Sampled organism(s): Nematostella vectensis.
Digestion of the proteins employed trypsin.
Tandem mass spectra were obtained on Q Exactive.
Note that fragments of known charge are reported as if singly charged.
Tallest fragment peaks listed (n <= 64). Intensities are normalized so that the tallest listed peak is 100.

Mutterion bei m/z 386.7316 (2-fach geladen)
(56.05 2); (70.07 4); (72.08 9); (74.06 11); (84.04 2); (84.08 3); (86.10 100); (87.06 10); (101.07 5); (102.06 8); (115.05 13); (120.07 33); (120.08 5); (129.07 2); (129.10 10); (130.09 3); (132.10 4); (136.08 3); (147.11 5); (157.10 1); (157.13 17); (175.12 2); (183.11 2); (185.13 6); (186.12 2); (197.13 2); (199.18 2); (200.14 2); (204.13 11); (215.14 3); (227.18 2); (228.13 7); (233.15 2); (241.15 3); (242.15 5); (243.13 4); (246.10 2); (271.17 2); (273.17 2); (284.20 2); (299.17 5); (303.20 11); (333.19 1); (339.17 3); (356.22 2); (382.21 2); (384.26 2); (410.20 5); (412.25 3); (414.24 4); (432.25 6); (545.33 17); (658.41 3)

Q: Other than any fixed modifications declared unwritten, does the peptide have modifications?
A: No modifications to list.

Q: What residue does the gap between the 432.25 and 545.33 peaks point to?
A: Difference 113.08, in line with leucine or isoleucine (L/I) (residue mass 113.08).

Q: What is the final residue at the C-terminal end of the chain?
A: Residue: lysine (K).

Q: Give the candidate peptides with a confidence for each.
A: NLLEVGK
P(correct): 99%
Other possibilities: none close

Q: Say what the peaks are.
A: Imm-L/I at 86.10, y5+ at 545.33, y3+ at 303.20, y2+ at 204.13, y1-H2O+ at 129.10, a1+ at 87.06, Imm-V at 72.08, Imm-E at 102.06, b2+ at 228.13, y4+ at 432.25, y1+ at 147.11, LE internal at 243.13, y4-H2O+ at 414.24, y6+ at 658.41, Imm-K-NH3 at 84.08, LE-CO internal at 215.14, y1-NH3+ at 130.09, LL internal at 227.18, LL-CO internal at 199.18, y2-H2O+ at 186.12, y5++ at 273.17, Imm-E-H2O at 84.04, a2+ at 200.14, LLE internal at 356.22, VG internal at 157.10

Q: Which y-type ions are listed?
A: y1, y2, y3, y4, y5 and y6.

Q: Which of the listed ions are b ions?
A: b2.